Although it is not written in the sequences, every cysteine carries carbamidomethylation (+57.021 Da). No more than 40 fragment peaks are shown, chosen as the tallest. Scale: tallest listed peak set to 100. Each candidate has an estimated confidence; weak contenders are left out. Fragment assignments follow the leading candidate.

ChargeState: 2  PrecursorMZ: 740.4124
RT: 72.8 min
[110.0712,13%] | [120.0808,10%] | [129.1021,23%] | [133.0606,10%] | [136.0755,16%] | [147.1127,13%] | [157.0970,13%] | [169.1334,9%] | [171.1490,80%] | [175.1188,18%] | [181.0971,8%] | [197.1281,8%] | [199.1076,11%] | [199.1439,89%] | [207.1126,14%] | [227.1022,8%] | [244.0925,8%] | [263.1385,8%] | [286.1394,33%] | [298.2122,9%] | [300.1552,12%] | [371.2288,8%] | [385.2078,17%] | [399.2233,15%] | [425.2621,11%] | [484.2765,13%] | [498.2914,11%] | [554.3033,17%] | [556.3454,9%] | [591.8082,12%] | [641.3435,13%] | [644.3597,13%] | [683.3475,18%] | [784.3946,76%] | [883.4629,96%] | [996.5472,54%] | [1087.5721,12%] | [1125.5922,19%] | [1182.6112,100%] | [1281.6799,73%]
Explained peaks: 175.12: y1+, 425.26: y3+, 554.30: y4+, 683.35: y5+, 784.39: y6+, 883.46: y7+, 996.55: y8+, 1125.59: y9+, 1182.61: y10+, 591.81: y10++, 1281.68: y11+, 641.34: y11++, 199.14: b2+, 298.21: b3+, 484.28: b5+, 171.15: a2+, 129.10: int VG-CO, 157.10: int VG, 286.14: int VGE, 300.16: int GEI, 385.21: int VVGE, 399.22: int VGEI, 110.07: imm(H)
Proposed sequence: VVVGEIVTEEHLR
Confidence: confident, 99%
Calculated mass: 1478.8093 Da
Precursor mass error: +0.6 ppm
Matched intensity: 82%
Protein match: Microtubule associated protein 1B (MAP1B, A0A3Q1MTY6)
Specificity: one end was not made by the enzyme

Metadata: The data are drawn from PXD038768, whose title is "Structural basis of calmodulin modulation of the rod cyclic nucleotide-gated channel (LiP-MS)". Origin (species): Bos taurus. Sample details: material: rod outer segment membranes. The enzyme used for digestion was trypsin. The spectra come from Orbitrap Exploris 480, and fragmentation was by HCD.